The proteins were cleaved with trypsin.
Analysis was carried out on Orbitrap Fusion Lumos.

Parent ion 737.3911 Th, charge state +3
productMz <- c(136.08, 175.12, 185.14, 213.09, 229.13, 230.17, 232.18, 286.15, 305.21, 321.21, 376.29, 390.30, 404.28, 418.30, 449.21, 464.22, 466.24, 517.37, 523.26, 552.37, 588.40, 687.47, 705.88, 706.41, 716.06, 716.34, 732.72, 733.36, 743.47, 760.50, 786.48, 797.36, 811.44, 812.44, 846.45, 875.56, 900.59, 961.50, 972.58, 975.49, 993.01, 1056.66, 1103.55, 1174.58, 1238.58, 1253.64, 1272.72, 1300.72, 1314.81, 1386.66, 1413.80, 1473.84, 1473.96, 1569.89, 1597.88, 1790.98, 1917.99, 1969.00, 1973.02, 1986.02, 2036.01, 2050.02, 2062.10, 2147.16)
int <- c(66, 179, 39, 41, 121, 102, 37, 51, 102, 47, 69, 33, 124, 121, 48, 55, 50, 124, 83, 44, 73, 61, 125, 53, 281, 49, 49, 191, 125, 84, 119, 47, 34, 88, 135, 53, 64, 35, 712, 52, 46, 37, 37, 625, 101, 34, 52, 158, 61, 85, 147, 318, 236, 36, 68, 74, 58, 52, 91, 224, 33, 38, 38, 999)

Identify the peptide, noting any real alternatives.
  [TMTpro]-VLSRPN[Deamidated]AQELPSM[Oxidation]YQR | good
  [TMTpro]-VLSRPN[Deamidated]AQELP[Oxidation]SMYQR | speculative
The site of the modification is ambiguous.

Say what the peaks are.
{"y1": 175.12, "y3": 466.24, "y6": 797.36, "y10": 1238.58, "b1": 404.28, "b2": 517.37, "b4": 760.50, "b6": 972.58, "b9": 1300.72, "b10": 1413.80, "b12": 1597.88, "y2-NH3": 286.15, "y3-NH3": 449.21, "y6-CH4SO": 733.36, "y7-CH4SO": 846.45, "y8-CH4SO": 975.49, "y9-CH4SO": 1103.55, "y10-CH4SO": 1174.58, "y12-CH4SO": 1386.66, "b4-NH3": 743.47, "a1": 376.29, "a9": 1272.72, "a12": 1569.89, "precursor-CH4SO^3": 716.06, "immonium Y": 136.08, "whole tag": 305.21}

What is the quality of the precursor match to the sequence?
A theoretical m/z of 737.3901 puts the error at +1.3 ppm.